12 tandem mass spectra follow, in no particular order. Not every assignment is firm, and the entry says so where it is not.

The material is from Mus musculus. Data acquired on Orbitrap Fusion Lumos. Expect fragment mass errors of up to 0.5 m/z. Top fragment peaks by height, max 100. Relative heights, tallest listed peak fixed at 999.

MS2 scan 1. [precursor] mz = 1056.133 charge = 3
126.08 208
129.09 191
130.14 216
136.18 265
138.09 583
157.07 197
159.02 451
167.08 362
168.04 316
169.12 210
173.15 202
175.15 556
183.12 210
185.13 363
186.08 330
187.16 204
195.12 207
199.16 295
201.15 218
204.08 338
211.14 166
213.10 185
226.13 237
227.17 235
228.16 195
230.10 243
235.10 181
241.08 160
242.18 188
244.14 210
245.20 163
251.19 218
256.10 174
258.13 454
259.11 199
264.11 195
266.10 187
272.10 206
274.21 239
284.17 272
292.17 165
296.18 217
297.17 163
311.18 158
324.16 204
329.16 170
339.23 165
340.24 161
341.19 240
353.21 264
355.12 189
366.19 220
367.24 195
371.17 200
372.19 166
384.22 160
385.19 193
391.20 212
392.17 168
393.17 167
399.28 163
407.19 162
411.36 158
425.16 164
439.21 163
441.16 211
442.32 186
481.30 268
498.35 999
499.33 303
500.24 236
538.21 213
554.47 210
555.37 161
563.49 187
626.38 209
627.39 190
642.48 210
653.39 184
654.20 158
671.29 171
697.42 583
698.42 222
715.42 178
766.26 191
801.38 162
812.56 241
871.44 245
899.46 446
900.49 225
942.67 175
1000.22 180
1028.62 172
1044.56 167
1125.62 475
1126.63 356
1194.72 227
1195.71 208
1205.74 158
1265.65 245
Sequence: no peptide assigned
Measured neutral mass: 3165.377 Da

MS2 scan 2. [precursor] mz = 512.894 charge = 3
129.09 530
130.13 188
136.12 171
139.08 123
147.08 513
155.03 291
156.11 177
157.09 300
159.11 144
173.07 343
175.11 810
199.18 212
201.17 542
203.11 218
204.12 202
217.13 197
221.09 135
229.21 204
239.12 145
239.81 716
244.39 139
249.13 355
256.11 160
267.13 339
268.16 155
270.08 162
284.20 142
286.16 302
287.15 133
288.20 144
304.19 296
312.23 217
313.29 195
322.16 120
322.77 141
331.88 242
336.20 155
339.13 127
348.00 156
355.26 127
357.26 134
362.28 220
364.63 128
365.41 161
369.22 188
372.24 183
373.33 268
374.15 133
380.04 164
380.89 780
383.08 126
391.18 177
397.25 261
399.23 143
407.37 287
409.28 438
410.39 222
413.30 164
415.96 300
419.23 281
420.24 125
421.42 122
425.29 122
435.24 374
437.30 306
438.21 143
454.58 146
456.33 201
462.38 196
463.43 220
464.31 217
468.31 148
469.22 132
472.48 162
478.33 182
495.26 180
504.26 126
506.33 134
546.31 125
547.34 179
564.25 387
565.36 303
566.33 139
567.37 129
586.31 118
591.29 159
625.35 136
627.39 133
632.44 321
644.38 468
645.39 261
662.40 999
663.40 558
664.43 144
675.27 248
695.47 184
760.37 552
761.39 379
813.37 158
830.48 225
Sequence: SSESLSSVPSS[Phospho]PHR, probability 95%
Modified residues: phosphorylation on S11; Formula: C59H98N19O27P; Measured neutral mass: 1535.660 Da; Order taken from the database: S1-E3, S7-V8, P9-S11, H13-R14
Marked peaks:
312.23	y2
409.28	y3
760.37	y6
304.19	b3
391.18	b4
504.26	b5
591.29	b6
478.33	y4-H3PO4
662.40	y6-H3PO4
286.16	b3-H2O
147.08	a2
175.11	b2 or y1

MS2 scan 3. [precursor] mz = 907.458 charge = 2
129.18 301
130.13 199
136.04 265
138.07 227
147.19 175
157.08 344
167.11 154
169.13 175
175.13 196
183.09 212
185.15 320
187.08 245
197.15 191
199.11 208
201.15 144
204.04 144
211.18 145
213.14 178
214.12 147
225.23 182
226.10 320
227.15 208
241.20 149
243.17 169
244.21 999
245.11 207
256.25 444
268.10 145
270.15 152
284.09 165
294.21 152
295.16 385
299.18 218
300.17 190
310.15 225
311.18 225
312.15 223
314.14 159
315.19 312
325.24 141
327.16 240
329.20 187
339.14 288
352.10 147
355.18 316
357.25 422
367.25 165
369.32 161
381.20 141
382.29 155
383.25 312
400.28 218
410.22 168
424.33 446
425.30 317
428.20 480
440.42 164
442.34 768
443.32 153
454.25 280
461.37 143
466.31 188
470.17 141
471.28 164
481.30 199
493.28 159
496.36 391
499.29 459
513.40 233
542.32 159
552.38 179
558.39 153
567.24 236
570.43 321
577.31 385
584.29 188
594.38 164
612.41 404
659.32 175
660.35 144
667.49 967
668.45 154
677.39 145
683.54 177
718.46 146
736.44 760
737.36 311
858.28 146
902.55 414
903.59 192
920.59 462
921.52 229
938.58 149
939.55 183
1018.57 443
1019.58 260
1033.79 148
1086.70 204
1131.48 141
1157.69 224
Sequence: ALGGELAAIPSS[Phospho]PQPTPK, probability 95%
Modified residues: phosphorylation on S12; Formula: C77H129N20O28P; Measured neutral mass: 1812.901 Da; Order taken from the database: A1-L2, L6-A7, P10-S12, P15-T16
Marked peaks:
147.19	y1
244.21	y2
442.34	y4
570.43	y5
667.49	y6
1018.57	y9
1131.48	y10
185.15	b2
299.18	b4
428.20	b5
612.41	b7
683.54	b8
129.18	y1-H2O
552.38	y5-H2O
736.44	y7-H3PO4
920.59	y9-H3PO4
167.11	b2-H2O
410.22	b5-H2O
594.38	b7-H2O
157.08	a2
400.28	a5
513.40	a6
443.32	y4 M+1
668.45	y6 M+1
737.36	y7-H3PO4 M+1
1019.58	y9 M+1

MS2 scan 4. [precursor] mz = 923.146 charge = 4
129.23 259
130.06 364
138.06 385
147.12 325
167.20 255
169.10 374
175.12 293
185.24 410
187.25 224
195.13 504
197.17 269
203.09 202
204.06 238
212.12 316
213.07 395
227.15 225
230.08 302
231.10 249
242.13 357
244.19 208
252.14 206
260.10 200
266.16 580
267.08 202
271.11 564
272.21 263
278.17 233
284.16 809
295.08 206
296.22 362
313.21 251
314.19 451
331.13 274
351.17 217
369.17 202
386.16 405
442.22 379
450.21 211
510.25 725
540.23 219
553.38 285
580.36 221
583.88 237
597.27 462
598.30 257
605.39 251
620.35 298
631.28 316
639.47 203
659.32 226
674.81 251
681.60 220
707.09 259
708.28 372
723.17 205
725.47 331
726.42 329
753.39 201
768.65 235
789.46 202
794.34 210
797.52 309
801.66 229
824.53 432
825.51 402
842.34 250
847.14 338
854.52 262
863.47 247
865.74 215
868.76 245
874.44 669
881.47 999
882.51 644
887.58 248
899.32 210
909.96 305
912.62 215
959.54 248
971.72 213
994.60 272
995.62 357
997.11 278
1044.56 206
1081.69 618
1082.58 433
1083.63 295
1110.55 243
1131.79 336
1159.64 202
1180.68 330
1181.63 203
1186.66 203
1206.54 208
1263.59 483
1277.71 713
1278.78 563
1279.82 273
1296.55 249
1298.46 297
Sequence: ETTQPETCDGHGCETVS[Phospho]PSNSATPVSLGVQSPEHK, probability 35%; or ETT[Phospho]QPETCDGHGCETVSPSNSATPVSLGVQSPEHK, probability 25%; or ETTQPETCDGHGCET[Phospho]VSPSNSATPVSLGVQSPEHK, probability 10%; or ETTQPET[Phospho]CDGHGCETVSPSNSATPVSLGVQSPEHK, probability 5%; or something else, probability 25%
Measured neutral mass: 3688.555 Da
Marked peaks (top candidate):
147.12	y1
284.16	y2
510.25	y4
597.27	y5
725.47	y6
824.53	y7
881.47	y8
994.60	y9
1081.69	y10
1180.68	y11
1277.71	y12
639.47	y12²⁺
266.16	y2-H2O
863.47	y8-H2O
213.07	b2-H2O
314.19	b3-H2O
442.22	b4-H2O
540.23	b5-NH3
1206.54	b24-H3PO4²⁺
203.09	a2
580.36	y5-NH3 or y17³⁺
882.51	y8 M+1
1082.58	y10 M+1
1181.63	y11 M+1
1278.78	y12 M+1

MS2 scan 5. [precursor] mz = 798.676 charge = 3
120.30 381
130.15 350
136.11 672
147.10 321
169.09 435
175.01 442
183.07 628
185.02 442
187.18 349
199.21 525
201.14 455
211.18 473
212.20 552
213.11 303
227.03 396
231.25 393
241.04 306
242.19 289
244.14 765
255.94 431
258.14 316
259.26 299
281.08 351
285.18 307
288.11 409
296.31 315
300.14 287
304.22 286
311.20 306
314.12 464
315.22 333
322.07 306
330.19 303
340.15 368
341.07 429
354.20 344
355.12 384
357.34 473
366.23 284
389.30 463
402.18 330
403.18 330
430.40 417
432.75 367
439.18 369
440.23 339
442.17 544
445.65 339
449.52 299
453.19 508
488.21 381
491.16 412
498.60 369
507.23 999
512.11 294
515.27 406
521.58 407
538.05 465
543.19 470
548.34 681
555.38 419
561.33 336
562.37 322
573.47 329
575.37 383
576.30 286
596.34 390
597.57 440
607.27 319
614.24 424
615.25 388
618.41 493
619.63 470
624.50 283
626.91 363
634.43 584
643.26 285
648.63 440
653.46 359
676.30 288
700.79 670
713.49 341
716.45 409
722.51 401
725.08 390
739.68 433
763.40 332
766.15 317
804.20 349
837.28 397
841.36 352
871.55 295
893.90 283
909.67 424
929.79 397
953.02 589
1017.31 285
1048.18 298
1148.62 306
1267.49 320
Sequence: not identified
Measured neutral mass: 2393.006 Da

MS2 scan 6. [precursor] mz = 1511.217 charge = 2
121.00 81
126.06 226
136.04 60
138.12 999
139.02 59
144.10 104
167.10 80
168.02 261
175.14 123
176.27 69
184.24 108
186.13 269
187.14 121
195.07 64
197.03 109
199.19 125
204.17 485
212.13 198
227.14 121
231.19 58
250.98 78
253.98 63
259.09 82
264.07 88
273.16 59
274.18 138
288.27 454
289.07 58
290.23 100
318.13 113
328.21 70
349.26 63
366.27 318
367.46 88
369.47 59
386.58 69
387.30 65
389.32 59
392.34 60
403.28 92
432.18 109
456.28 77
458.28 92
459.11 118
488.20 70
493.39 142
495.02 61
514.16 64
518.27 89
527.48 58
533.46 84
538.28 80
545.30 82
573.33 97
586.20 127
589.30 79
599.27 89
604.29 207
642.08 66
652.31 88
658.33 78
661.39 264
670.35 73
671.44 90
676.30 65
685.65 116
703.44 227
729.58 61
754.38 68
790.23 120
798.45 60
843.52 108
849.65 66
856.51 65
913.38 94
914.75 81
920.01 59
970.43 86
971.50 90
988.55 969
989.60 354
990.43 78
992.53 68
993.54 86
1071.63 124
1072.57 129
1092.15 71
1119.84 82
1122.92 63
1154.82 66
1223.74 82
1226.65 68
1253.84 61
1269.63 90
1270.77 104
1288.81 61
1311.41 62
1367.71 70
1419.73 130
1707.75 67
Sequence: unassigned
Measured neutral mass: 3020.419 Da

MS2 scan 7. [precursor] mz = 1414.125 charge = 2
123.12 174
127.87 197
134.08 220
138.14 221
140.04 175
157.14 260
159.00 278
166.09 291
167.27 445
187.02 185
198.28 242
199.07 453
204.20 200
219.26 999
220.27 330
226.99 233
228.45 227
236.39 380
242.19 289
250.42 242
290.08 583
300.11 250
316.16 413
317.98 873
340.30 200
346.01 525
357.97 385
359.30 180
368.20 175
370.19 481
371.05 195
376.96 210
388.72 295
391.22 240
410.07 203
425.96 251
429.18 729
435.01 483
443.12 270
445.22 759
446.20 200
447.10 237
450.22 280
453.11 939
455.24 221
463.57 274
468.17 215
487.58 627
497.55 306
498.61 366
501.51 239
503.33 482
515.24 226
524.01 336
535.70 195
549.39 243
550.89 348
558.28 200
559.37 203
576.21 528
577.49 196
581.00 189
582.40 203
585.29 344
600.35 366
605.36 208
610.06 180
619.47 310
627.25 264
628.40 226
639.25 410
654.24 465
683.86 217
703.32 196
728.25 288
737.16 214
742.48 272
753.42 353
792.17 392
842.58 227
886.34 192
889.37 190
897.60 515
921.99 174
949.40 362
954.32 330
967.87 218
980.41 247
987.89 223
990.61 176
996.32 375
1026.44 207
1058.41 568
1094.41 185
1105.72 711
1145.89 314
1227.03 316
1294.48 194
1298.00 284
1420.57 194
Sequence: no peptide assigned
Measured neutral mass: 2826.235 Da

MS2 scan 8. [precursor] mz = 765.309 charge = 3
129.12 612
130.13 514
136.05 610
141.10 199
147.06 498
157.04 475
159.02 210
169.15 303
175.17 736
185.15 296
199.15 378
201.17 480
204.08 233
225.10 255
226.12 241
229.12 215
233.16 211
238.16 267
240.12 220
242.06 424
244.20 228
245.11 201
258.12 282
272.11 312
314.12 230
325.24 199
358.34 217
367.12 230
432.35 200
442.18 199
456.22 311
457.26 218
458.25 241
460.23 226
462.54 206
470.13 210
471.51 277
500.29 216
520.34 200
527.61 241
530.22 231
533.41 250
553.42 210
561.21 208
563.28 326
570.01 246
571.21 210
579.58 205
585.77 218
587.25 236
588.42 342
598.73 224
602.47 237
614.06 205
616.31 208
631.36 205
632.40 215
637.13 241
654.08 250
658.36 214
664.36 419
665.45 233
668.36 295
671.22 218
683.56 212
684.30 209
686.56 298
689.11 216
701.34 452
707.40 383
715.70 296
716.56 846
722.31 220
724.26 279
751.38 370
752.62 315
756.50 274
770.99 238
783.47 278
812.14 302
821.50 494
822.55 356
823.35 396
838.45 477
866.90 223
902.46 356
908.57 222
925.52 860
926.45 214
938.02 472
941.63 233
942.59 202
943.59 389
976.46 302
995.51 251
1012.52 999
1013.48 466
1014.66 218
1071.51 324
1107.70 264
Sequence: IQQDSES[Phospho]GDELSSSSTEQMR, probability 50%; or IQQDS[Phospho]ESGDELSSSSTEQMR, probability 45%
Measured neutral mass: 2292.905 Da
Marked peaks (top candidate):
175.17	y1
563.28	y4
664.36	y5
751.38	y6
838.45	y7
925.52	y8
1012.52	y9
242.06	b2
701.34	b6
684.30	b6-NH3
1071.51	b10-H3PO4
665.45	y5 M+1
926.45	y8 M+1
1013.48	y9 M+1

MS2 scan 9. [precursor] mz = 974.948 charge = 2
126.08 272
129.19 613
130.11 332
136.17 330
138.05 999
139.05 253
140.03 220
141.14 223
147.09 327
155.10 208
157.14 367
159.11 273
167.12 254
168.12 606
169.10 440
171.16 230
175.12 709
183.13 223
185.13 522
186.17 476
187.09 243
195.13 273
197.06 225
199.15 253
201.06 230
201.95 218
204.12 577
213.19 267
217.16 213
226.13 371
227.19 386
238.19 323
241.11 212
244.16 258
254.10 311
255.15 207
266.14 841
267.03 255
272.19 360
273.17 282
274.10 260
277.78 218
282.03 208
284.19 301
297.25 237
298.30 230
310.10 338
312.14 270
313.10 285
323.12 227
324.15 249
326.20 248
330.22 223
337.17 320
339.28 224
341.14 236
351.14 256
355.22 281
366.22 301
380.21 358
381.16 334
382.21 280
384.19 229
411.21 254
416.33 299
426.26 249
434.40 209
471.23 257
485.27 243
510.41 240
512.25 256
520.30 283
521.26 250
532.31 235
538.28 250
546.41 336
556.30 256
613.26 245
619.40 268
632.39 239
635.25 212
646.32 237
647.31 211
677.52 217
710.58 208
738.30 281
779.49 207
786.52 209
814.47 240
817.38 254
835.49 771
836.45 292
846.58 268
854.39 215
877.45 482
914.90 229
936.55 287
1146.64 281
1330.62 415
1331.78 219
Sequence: no peptide assigned
Measured neutral mass: 1947.881 Da

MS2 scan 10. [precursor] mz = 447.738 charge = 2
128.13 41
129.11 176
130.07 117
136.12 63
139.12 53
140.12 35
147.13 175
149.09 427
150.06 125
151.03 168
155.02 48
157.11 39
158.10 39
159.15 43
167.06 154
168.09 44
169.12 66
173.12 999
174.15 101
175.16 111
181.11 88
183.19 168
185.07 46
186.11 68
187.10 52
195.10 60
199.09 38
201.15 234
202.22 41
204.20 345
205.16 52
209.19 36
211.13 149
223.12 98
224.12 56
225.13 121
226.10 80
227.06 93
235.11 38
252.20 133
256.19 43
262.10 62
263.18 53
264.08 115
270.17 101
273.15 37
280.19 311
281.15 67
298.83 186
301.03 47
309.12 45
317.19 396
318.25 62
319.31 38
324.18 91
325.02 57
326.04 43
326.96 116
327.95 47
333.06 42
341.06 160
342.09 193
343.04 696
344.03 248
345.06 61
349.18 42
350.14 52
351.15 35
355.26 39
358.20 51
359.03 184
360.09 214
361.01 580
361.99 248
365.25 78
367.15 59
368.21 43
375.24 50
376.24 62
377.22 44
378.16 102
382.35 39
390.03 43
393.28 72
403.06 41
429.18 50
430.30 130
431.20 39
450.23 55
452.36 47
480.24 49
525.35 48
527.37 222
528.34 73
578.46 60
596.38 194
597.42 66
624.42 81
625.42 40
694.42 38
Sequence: SLS[Phospho]PIIGK, probability 98%
Modified residues: phosphorylation on S3; Formula: C37H68N9O14P; Measured neutral mass: 893.461 Da; Order taken from the database: S1-L2
Marked peaks:
147.13	y1
204.20	y2
317.19	y3
430.30	y4
527.37	y5
694.42	y6
201.15	b2
129.11	y1-H2O
186.11	y2-H2O
596.38	y6-H3PO4
183.19	b2-H2O
270.17	b3-H3PO4
350.14	b3-H2O
367.15	b4-H3PO4
480.24	b5-H3PO4
173.12	a2
431.20	y4 M+1
528.34	y5 M+1
597.42	y6-H3PO4 M+1

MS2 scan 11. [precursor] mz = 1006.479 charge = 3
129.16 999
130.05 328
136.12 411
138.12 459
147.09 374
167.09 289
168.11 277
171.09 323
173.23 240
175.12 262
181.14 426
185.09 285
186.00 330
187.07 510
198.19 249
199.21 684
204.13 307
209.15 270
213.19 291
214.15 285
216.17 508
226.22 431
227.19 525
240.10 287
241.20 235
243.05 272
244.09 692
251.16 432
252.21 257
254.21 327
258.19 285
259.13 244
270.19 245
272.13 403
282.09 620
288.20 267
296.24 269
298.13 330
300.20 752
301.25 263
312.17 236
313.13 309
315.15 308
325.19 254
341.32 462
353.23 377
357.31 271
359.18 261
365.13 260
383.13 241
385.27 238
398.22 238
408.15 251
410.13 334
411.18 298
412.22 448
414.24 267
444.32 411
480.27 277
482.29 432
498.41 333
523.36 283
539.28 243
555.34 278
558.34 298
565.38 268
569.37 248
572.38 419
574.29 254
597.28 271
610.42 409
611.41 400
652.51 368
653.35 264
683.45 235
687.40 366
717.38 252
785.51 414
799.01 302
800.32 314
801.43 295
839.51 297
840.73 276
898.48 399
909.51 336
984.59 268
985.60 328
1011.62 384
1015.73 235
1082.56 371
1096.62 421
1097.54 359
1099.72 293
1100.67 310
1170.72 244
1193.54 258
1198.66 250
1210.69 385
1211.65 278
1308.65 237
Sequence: DGVSKPVGVEQPSDPTVQDALLDQMS[Phospho]PK, probability 99%
Modified residues: phosphorylation on S26; Formula: C125H206N33O49PS; Measured neutral mass: 3016.415 Da; Order taken from the database: D1-G2, K5-V7, G8-V9, E10-Q11, S13-D19, D23-P27
Marked peaks:
147.09	y1
785.51	y6
898.48	y7
1011.62	y8
1082.56	y9
173.23	b2
272.13	b3
359.18	b4
683.45	b7
839.51	b9
1096.62	b11
1193.54	b12
597.28	b12²⁺
129.16	y1-H2O
226.22	y2-H2O
444.32	y4-H3PO4
572.38	y5-H3PO4
687.40	y6-H3PO4
984.59	y9-H3PO4
1099.72	y10-H3PO4
1308.65	y11-NH3
244.09	y2 or a3
1097.54	b11 M+1

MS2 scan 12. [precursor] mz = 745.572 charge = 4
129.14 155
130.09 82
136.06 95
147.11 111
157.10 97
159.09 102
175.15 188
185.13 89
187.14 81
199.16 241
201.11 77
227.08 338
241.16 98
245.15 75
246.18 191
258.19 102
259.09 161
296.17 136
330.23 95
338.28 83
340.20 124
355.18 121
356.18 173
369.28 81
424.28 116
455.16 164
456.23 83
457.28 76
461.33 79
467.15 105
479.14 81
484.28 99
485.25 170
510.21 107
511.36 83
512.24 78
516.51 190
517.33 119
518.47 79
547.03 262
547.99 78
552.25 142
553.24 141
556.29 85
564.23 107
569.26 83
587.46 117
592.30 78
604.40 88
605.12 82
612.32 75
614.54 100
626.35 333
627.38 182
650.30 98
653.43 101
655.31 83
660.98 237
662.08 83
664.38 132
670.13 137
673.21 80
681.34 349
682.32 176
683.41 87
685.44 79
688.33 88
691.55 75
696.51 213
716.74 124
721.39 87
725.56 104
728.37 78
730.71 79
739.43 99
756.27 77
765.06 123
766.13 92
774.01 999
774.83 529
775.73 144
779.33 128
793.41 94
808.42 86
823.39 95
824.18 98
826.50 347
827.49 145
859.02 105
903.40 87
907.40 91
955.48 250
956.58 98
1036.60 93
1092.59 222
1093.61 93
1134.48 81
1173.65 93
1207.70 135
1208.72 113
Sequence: AGS[Phospho]PEQEPEEEAVPELDHESIGGHEAR, probability 99%
Modified residues: phosphorylation on S3; Formula: C120H184N35O52P; Measured neutral mass: 2978.259 Da; Order taken from the database: A1-G2, P4-Q6, P8-E10, G23-E25
Marked peaks:
175.15	y1
246.18	y2
569.26	y5
626.35	y6
739.43	y7
826.50	y8
955.48	y9
1092.59	y10
1207.70	y11
660.98	y12²⁺
725.56	y13²⁺
774.01	y14²⁺
823.39	y15²⁺
859.02	y16²⁺
129.14	b2
296.17	b3
650.30	b6
779.33	b7
1134.48	b10
808.42	y8-H2O
424.28	b5-H3PO4
681.34	b7-H3PO4
907.40	b9-H3PO4
552.25	b6-H3PO4 or y5-NH3
627.38	y6 M+1
682.32	b7-H3PO4 M+1
827.49	y8 M+1
956.58	y9 M+1
1093.61	y10 M+1
1208.72	y11 M+1